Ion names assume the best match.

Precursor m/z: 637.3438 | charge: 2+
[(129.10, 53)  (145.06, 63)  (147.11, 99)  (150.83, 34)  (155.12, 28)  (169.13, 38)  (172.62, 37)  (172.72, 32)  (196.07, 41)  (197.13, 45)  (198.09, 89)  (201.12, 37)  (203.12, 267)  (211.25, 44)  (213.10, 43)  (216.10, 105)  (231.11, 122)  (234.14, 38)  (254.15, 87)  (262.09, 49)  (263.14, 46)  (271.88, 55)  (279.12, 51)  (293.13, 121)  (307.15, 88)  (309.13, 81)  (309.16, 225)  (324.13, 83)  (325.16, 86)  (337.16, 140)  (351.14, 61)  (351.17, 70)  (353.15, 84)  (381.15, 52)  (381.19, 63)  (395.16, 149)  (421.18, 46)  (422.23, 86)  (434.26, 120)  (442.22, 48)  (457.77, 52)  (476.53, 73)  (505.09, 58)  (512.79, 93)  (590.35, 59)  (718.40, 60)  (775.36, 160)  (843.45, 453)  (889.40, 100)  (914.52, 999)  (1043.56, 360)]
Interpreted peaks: 129.10 -> y1-H2O; 145.06 -> b2; 147.11 -> y1; 234.14 -> y2; 434.26 -> y4; 457.77 -> y9++; 512.79 -> y10-H2O++; 590.35 -> y6; 718.40 -> y7; 914.52 -> y9
Candidates, best first:
1. GSSQPVQGVTVSK: 0.99
Modifications: none; Elemental formula: C53H92N16O20; Cleavages seen: 7 of 12; Neutral mass: 1272.673 Da; Order not shown by the fragments: G1-S2, S3-Q4, P5-V6, G8-V9, T10-V11

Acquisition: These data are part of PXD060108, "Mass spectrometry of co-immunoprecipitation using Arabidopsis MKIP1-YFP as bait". Derived from Arabidopsis thaliana. Sample details: strain: Col-0; extract: anti-YFP co-immunoprecipitate. Digested with trypsin. Analysis was carried out on Q Exactive. Processing: isotope clusters collapsed and converted to charge 1; other peaks left as measured.